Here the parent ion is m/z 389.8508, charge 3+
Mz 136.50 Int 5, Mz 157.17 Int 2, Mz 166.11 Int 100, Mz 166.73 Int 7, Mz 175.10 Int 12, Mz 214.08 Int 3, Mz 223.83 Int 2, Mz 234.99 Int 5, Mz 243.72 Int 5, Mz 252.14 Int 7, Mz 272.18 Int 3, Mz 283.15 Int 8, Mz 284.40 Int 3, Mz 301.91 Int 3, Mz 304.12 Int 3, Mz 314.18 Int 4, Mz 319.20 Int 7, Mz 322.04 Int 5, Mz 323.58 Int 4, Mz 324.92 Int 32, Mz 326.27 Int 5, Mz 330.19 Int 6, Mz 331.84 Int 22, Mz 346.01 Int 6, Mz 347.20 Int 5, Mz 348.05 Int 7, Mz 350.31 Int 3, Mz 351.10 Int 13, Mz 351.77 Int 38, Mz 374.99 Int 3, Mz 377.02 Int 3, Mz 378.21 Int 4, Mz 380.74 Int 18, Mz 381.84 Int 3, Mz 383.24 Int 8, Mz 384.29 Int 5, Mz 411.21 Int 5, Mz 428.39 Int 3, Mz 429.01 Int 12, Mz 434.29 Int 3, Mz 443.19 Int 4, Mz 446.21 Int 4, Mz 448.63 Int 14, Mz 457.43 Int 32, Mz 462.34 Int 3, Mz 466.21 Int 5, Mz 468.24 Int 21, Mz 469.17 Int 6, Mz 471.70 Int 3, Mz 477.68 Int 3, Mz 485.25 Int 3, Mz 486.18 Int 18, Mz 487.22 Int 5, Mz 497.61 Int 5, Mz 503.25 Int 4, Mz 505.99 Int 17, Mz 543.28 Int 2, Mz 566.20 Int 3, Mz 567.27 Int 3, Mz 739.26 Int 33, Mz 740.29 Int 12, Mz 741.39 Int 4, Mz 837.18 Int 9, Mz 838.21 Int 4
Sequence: RGS(+79.97)AGGVGDRR
P(correct): 99%
Molecular formula: C41H75N20O18P
Bonds covered: 8 of 10
Protein: Protein TMED8 (Tmed8, Q3UHI4)
Location: 19-29
Organism: Mus musculus
What each peak is:
| m/z | ion |
|---|---|
| 166.11 | y2(2+) |
| 739.26 | b9-H3PO4 |
| 457.43 | y10-H3PO4(2+) |
| 331.84 | b10(3+) or y10-H2O(3+) |
| 468.24 | b6-H3PO4 |
| 486.18 | y4-NH3 |
| 505.99 | y10(2+) |
| 448.63 | b10-H3PO4(2+) |
| 429.01 | y3-NH3 or y9-H3PO4(2+) |
| 175.10 | y1 |
| 740.29 | b9-H3PO4 iso1 |
| 837.18 | b9 |
| 469.17 | b6-H3PO4 iso1 |
| 330.19 | y6(2+) |
| 487.22 | y4-NH3 iso1 |
| 503.25 | y4 |
| 838.21 | b9 iso1 |
| 446.21 | y3 |
| 566.20 | b6 |
| 214.08 | b2 |
| 477.68 | y9(2+) |

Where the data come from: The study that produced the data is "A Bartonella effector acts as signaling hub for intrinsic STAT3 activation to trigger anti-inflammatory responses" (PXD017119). The sample analysed here came from Mus musculus. Sample conditions: strain: JAWS II; extract: TiO2 phosphopeptide enrichment. The measurements were made on LTQ Orbitrap Elite. Expect fragment mass errors of up to 0.5 m/z.